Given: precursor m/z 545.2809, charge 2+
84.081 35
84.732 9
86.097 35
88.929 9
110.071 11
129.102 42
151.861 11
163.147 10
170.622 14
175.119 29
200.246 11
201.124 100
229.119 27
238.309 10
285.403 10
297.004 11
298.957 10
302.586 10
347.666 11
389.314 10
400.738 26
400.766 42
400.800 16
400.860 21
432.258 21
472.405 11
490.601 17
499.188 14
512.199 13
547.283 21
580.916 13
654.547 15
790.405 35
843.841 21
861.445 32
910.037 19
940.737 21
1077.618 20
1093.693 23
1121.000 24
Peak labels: 175.119 (y1 +R), 432.258 (y3 +KE), 547.283 (y4 +D), 790.405 (y6 +DK), 861.445 (y7 +A), 229.119 (b2 +DL), 201.124 (a2), 84.081 (imm(K-NH3)), 86.097 (imm(L/I))
Sequences that fit: {"DLADKDKER": "99%"}
Explained intensity: 40%; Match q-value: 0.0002; Source protein: High mobility group B1 (HMGB1, Q6RYS1); Location: 61-69; Taxon: Schistosoma mansoni; Observed mass: 1088.547 Da; Residues whose order the peaks leave open: D1-L2, D4-K5, K7-E8

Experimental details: This one is from Schistosoma mansoni. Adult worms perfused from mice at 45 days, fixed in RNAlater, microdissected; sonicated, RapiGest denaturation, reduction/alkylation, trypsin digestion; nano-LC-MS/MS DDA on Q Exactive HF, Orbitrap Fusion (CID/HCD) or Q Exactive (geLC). Conditions of this sample: material: esophageal fragment; time: adult, 45 days after mouse infection. For digestion, trypsin was used.